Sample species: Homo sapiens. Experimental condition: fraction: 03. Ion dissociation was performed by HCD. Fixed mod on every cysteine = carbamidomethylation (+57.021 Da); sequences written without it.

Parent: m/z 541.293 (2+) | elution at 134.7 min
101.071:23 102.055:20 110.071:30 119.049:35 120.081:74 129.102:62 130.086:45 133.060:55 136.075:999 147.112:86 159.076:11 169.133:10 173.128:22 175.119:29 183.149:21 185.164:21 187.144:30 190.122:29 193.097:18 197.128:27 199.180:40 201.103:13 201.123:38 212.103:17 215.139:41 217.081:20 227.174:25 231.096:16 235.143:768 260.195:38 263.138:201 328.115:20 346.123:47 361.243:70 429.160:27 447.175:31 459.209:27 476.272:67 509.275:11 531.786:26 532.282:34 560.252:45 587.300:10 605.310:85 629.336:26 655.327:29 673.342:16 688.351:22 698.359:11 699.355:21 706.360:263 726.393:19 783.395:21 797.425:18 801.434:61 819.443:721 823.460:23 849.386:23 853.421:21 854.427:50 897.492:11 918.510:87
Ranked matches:
#1 YVLTEDTLK, very high, 99%
Chemical formula: C49H80N10O17
Calculated mass: 1080.5703 Da
Bond coverage: 8 of 8
Protein match: Collagen alpha-3(VI) chain (COL6A3, P12111)
Location: 1923-1931
Measured neutral mass: 1080.571 Da
Residues the ladder does not order: none
Peak assignments: {"102.055": "immonium E", "129.102": "y1-H2O", "130.086": "y1-NH3", "136.075": "immonium Y", "147.112": "y1", "187.144": "internal LT-CO", "197.128": "internal LT-H2O", "215.139": "internal LT", "217.081": "internal DT", "231.096": "internal TE", "235.143": "a2", "260.195": "y2", "263.138": "b2", "328.115": "internal TED-H2O", "346.123": "internal TED", "361.243": "y3", "459.209": "internal LTED", "476.272": "y4", "532.282": "parent-H2O²⁺", "587.300": "y5-H2O", "605.310": "y5", "688.351": "y6-H2O", "706.360": "y6", "801.434": "y7-H2O", "819.443": "y7", "918.510": "y8"}